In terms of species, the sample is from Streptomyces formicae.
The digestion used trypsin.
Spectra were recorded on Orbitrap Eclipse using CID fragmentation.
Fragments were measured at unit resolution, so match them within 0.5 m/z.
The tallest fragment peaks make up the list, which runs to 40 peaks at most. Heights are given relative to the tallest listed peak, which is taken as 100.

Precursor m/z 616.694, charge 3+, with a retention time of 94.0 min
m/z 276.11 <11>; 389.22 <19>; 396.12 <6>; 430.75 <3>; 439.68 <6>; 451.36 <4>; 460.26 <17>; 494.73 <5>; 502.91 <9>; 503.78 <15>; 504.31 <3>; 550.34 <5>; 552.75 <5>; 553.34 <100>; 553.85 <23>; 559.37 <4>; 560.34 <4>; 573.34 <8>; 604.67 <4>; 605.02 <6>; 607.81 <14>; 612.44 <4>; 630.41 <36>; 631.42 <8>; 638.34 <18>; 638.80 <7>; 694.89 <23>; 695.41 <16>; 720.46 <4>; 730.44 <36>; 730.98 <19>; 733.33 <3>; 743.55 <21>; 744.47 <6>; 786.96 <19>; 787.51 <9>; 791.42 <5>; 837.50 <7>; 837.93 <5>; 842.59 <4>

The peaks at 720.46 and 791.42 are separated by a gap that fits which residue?
For a gap of 70.96, the match is alanine (A), with residue mass 71.04.

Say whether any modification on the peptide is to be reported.
Yes (a TMTpro tag on the N-terminus and carbamidomethylation on C4).

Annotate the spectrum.
y2+ +TR at 276.11 | y3+ +L at 389.22 | y4+ +A at 460.26 | y5+ +L at 573.34 | y6+ +G at 630.41 | y7+ +L at 743.55 | y8+ +V at 842.59 | b3+ +[+304.2071]-AAL at 560.34 | b4+ +C[+57.0215] at 720.46 | b5+ +A at 791.42 | b7++ +SQ at 503.78 | b8++ +V at 553.34 | b10++ +LG at 638.34 | b11++ +L at 694.89 | b12++ +A at 730.44 | b13++ +L at 786.96 | b14++ +T at 837.50 | y6-H2O+ at 612.44 | b7-H2O++ at 494.73 | y6+ 13C at 631.42 | y7+ 13C at 744.47

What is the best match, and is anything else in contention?
- [+304.2071]-AALC[+57.0215]ASQVLGLALTR (prob. 99%)